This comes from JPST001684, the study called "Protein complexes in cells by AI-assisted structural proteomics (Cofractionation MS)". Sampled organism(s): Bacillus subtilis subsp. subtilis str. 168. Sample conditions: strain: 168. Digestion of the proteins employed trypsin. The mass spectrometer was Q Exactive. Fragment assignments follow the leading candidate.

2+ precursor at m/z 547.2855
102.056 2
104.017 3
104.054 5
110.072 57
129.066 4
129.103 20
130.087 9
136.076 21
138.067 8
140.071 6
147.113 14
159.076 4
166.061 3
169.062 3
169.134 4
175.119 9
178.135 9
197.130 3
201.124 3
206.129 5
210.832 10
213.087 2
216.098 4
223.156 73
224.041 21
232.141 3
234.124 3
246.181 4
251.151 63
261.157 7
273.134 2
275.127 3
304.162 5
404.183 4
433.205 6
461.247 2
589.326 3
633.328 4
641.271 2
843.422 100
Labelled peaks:
175.119  y1
304.162  y2
433.205  y3
843.422  y7
251.151  b2
223.156  a2
169.134  PV-CO internal
197.130  PV internal
102.056  E immonium
110.072  H immonium
Possible peptides:
1. HLPVVDEER (0.99)
PTMs: none
Elemental formula: C47H76N14O16
Monoisotopic mass: 1092.5564 Da
Share of listed intensity explained: 64%
Bond coverage: 4 of 8
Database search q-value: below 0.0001
From protein: Acetoin utilization protein AcuB (acuB, P39066)
Residues: 34-42
Taxon: Bacillus subtilis